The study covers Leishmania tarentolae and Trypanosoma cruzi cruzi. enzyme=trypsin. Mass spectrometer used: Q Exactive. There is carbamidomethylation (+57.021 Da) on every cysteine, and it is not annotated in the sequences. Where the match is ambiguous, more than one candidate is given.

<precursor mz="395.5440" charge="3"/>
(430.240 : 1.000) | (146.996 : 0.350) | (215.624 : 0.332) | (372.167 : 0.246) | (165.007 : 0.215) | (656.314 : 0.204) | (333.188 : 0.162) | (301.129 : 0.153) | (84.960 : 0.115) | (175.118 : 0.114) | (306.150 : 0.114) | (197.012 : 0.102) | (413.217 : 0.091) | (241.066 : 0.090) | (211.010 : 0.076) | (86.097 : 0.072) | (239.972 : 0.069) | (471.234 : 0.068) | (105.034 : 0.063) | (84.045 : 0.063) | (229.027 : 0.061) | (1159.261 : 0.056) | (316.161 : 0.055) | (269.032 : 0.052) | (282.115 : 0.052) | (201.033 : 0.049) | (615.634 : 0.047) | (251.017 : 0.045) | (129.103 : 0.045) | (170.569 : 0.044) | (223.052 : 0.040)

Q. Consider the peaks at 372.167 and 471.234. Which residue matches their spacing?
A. gap=99.067; residue=valine (V); residue mass=99.068

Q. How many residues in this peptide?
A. It contains 11 residues.

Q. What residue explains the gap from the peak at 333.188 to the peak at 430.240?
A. Gap 97.052: proline (P), residue mass 97.053.

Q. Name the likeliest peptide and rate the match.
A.
1) YHAVQGVPGTR 0.99

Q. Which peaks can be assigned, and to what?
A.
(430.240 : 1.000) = y4 | (146.996 : 0.350) = ? | (215.624 : 0.332) = y4++ | (372.167 : 0.246) = b3 | (165.007 : 0.215) = ? | (656.314 : 0.204) = b6 | (333.188 : 0.162) = y3 | (301.129 : 0.153) = b2 | (84.960 : 0.115) = ? | (175.118 : 0.114) = y1 | (306.150 : 0.114) = ? | (197.012 : 0.102) = ? | (413.217 : 0.091) = y4-NH3 | (241.066 : 0.090) = ? | (211.010 : 0.076) = ? | (86.097 : 0.072) = ? | (239.972 : 0.069) = ? | (471.234 : 0.068) = b4 | (105.034 : 0.063) = ? | (84.045 : 0.063) = immonium Q-NH3 | (229.027 : 0.061) = ? | (1159.261 : 0.056) = ? | (316.161 : 0.055) = y3-NH3 | (269.032 : 0.052) = ? | (282.115 : 0.052) = ? | (201.033 : 0.049) = ? | (615.634 : 0.047) = ? | (251.017 : 0.045) = ? | (129.103 : 0.045) = ? | (170.569 : 0.044) = ? | (223.052 : 0.040) = ?

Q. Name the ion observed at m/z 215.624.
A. The peak at m/z 215.624 belongs to y4++, i.e. the last 4 residues (PGTR), charge 2+.